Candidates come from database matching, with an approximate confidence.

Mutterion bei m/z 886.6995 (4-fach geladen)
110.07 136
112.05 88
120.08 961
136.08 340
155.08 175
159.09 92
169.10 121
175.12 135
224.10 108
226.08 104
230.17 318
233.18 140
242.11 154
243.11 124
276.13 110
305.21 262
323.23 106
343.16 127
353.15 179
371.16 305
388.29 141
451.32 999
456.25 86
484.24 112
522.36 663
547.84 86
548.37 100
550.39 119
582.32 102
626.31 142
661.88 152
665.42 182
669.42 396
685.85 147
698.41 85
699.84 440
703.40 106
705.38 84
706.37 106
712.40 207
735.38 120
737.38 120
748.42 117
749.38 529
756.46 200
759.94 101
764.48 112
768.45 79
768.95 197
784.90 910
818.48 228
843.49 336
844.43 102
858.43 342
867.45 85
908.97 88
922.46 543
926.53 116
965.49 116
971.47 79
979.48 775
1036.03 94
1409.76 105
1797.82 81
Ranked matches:
1) (+304.21)-SVEERDSGSFVAFQNIPGSELM(+15.99)SSFAK(+304.21), 0.99
Mods: a TMTpro tag on the N-terminus, oxidation on M22 and a TMTpro tag on K27 | Theoretical neutral mass: 3542.7848 Da | Intensity explained: 65% | Bonds covered: 13 of 26 | Measured neutral mass: 3542.769 Da | Order taken from the database: S1-S9, P17-M22
Peak assignments:
110.07 136 ?
112.05 88 ?
120.08 961 imm F
136.08 340 ?
155.08 175 PG internal
159.09 92 ?
169.10 121 ?
175.12 135 ?
224.10 108 PGS-H2O internal
226.08 104 ?
230.17 318 ?
233.18 140 ?
242.11 154 PGS internal
243.11 124 QN internal
276.13 110 FQ internal
305.21 262 intact tag
323.23 106 ?
343.16 127 ?
353.15 179 ?
371.16 305 PGSE internal
388.29 141 ?
451.32 999 y1
456.25 86 ?
484.24 112 PGSEL internal
522.36 663 y2
547.84 86 ?
548.37 100 ?
550.39 119 ?
582.32 102 ?
626.31 142 b9²⁺
661.88 152 ?
665.42 182 ?
669.42 396 y3
685.85 147 ?
698.41 85 ?
699.84 440 b10²⁺
703.40 106 ?
705.38 84 y11-CH4SO²⁺
706.37 106 ?
712.40 207 ?
735.38 120 ?
737.38 120 y11²⁺
748.42 117 ?
749.38 529 b11²⁺
756.46 200 y4
759.94 101 ?
764.48 112 ?
768.45 79 ?
768.95 197 ?
784.90 910 b12²⁺
818.48 228 ?
843.49 336 y5
844.43 102 ?
858.43 342 b13²⁺
867.45 85 ?
908.97 88 ?
922.46 543 b14²⁺
926.53 116 y6-CH4SO
965.49 116 ?
971.47 79 ?
979.48 775 b15²⁺
1036.03 94 b16²⁺
1409.76 105 y11-CH4SO
1797.82 81 ?

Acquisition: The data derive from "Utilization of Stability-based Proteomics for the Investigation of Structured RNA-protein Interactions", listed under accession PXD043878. Organism(s): Homo sapiens. Sample conditions: strain: LNCaP; material: nuclear lysate. Digestion enzyme: trypsin. Measured on Orbitrap Exploris 480 (HCD).